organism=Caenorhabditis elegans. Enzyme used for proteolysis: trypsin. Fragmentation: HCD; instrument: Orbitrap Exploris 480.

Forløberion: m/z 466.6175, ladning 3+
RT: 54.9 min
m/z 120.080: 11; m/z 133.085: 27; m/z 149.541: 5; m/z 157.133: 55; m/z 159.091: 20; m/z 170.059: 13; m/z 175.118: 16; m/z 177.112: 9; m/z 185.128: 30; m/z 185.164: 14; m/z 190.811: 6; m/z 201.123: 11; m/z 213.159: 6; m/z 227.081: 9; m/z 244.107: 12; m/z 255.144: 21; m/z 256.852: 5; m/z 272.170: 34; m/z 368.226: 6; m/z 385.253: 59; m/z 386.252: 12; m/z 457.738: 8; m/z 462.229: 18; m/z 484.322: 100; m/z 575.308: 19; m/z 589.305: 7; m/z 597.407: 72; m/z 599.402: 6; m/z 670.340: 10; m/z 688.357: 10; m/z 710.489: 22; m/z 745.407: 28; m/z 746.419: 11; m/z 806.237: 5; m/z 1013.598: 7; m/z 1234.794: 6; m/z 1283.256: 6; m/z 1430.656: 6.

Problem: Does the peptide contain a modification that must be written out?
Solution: None.

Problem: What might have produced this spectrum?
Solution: ALLSSSEILVLPR, high

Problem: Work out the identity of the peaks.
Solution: 484.322: y4 | 597.407: y5 | 385.253: y3 | 157.133: a2 | 272.170: y2 | 185.128: b2 | 710.489: y6 | 255.144: y2-NH3 | 175.118: y1 | 185.164: internal LV-CO | 201.123: internal LS | 670.340: b7-H2O | 368.226: y3-NH3 | 213.159: internal LV